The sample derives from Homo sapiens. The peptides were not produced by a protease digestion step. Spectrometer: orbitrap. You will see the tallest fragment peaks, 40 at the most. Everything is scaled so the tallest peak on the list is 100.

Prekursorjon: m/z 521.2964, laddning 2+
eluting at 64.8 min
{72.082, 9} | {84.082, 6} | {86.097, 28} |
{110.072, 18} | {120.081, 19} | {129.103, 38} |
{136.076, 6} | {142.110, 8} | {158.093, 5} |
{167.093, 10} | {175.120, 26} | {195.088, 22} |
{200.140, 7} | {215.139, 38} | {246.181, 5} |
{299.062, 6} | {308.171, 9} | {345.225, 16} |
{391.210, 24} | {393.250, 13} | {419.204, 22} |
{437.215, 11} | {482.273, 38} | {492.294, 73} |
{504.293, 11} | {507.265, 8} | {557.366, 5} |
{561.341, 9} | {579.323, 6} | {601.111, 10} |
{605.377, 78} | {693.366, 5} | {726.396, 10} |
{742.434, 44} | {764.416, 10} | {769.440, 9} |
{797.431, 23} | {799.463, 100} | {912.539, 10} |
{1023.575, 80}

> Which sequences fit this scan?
{"EIGHIFGLR": "confident"}

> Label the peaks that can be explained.
Imm-L/I 86.10
Imm-H 110.07
Imm-F 120.08
y1-17 158.09
int(GH-28) 167.09
y1 175.12
int(GH) 195.09
a2 215.14
int(IGH) 308.17
y3 345.23
b4-18 419.20
b4 437.22
y4 492.29
y5 605.38
y6 742.43
y7 799.46
y8 912.54
Probable co-eluting peptide: RLPDPFAKV, charge 2, m/z 521.81; its peaks: y2 246.18, b4 482.27, y5 561.34, b5 579.32, b6 726.40, b7 797.43